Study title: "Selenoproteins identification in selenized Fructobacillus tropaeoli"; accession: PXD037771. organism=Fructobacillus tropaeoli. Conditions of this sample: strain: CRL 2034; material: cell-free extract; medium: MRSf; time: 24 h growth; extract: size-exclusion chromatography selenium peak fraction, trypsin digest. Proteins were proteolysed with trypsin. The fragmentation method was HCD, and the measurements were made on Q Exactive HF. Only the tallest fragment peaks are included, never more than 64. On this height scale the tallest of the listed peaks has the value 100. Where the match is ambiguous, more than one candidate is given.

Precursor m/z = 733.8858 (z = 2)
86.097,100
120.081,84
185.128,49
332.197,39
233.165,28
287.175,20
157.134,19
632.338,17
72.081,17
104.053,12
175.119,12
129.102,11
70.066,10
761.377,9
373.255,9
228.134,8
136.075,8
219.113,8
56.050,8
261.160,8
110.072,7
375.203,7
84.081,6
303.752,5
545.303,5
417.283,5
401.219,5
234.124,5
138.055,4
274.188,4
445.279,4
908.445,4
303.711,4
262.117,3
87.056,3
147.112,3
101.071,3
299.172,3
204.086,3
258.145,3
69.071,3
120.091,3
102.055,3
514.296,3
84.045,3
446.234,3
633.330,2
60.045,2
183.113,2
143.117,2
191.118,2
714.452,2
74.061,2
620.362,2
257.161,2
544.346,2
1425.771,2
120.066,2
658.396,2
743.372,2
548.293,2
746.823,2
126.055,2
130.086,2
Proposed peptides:
1. IAFINFESGDVVR 99%
Molecular formula: C67H103N17O20
Bond coverage: 10 of 12
Fragment annotation: 60.05 imm S | 72.08 imm V | 84.05 imm E-H2O | 86.10 imm L/I | 87.06 imm N | 102.06 imm E | 120.08 imm F | 157.13 a2 | 175.12 y1 | 185.13 b2 | 191.12 internal-AF-CO | 219.11 internal-AF | 228.13 internal-IN | 233.17 internal-FI-CO | 234.12 internal-NF-CO | 257.16 y2-NH3 | 261.16 internal-FI | 262.12 internal-NF | 274.19 y2 | 332.20 b3 | 373.26 y3 | 375.20 internal-FIN | 417.28 a4 | 445.28 b4 | 545.30 y5 | 632.34 y6 | 743.37 y7-H2O | 761.38 y7 | 908.45 y8